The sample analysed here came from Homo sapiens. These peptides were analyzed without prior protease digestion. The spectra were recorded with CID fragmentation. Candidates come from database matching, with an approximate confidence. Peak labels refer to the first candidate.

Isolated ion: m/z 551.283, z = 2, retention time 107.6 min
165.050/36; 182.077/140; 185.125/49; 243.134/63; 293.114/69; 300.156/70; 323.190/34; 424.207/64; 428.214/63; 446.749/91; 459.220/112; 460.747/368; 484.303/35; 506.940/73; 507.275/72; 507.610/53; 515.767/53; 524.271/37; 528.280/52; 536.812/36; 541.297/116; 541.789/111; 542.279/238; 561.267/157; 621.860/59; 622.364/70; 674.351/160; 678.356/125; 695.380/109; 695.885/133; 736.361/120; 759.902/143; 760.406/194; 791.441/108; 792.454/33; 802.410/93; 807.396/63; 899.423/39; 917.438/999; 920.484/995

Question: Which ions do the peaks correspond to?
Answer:
917.438  y7
920.484  b8
460.747  b8^2
542.279  parent-H2O^2
674.351  y5
561.267  y4
678.356  b6
541.297  b5
459.220  y7^2
791.441  b7
802.410  y6
300.156  b3
293.114  y2-H2O
424.207  y3
243.134  int. LE
428.214  b4
515.767  y8^2
899.423  y7-H2O
524.271  b5-NH3

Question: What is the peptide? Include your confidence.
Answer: AIDQLHLEY, very high

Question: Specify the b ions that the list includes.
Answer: b3, b4, b5, b6, b7 and b8.

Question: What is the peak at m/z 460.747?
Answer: The peak at m/z 460.747 is assigned to b8^2, which represents the first 8 residues (AIDQLHLE), charge 2+.

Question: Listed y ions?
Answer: y3, y4, y5, y6, y7 and y8.

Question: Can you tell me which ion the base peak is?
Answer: m/z 917.438 = y7; the last 7 residues (DQLHLEY), charge 1+.